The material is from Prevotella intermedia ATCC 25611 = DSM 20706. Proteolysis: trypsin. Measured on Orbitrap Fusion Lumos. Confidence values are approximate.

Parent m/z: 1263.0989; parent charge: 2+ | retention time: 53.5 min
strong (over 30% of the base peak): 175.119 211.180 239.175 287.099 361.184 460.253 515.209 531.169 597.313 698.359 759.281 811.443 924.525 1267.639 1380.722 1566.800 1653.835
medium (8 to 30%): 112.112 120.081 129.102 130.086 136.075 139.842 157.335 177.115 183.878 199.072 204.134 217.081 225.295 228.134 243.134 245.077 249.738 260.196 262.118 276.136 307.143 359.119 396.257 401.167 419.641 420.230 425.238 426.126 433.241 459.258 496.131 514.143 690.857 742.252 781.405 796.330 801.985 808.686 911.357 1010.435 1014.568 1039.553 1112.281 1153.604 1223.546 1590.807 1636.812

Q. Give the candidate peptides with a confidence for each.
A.
* DENGDIDISWINNDLITHVADR, 99%

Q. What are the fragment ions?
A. 175.119 = y1; 217.081 = a2; 228.134 = internal IN; 245.077 = b2; 287.099 = internal NGD; 359.119 = b3; 361.184 = y3; 401.167 = internal GDID; 460.253 = y4; 514.143 = b5-NH3; 531.169 = b5; 597.313 = y5; 690.857 = y12(2+); 698.359 = y6; 742.252 = b7-NH3; 759.281 = b7; 811.443 = y7; 924.525 = y8; 1039.553 = y9; 1153.604 = y10; 1267.639 = y11; 1380.722 = y12; 1566.800 = y13; 1636.812 = y14-NH3; 1653.835 = y14

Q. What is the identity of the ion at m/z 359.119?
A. m/z 359.119 corresponds to b3, i.e. the first 3 residues (DEN), charge 1+.

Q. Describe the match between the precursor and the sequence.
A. Using the theoretical m/z of 1263.0988, one obtains an error of +0.1 ppm.

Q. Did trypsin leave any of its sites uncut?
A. The peptide contains none.

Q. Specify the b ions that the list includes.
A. b2, b3, b5 and b7.